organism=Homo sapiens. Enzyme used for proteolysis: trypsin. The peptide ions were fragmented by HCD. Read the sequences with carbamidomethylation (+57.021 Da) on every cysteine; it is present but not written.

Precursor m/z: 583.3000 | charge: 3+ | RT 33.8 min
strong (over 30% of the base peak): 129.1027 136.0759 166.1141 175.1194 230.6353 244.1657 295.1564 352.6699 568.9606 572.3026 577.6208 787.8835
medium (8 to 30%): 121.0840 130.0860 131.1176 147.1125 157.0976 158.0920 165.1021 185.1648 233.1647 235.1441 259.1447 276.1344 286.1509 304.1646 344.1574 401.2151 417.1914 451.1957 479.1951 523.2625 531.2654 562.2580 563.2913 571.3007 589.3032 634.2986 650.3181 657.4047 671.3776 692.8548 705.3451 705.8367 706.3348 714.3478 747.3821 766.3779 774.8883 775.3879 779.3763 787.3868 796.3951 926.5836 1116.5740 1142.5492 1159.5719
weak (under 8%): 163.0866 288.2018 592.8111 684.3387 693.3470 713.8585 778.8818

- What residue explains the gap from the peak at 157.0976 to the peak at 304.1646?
  With a residue mass of 147.0684, phenylalanine (F) matches the gap of 147.0670.

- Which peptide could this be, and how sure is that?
  [Carbamyl]-LFQDRLVEDEERR (confidence 90%)

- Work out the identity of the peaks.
  a1 at 129.1027, y4(2+) at 295.1564, y1 at 175.1194, precursor-17(3+) at 577.6208, y2(2+) at 166.1141, y3(2+) at 230.6353, y12-17(2+) at 787.8835, y5(2+) at 352.6699, b1 at 157.0976, y11-17(2+) at 714.3478, b2-18 at 286.1509, y12(2+) at 796.3951, b9-17 at 1142.5492, y10-17(2+) at 650.3181, b2 at 304.1646, y4 at 589.3032, b12(2+) at 787.3868, y1-17 at 158.0920, internal FQ at 276.1344, y12(3+) at 531.2654, y5-17(2+) at 344.1574, y4-18 at 571.3007, y8(2+) at 523.2625, b9 at 1159.5719, y6(2+) at 417.1914, y9-17(2+) at 592.8111, y11-18(2+) at 713.8585, b12-17(2+) at 778.8818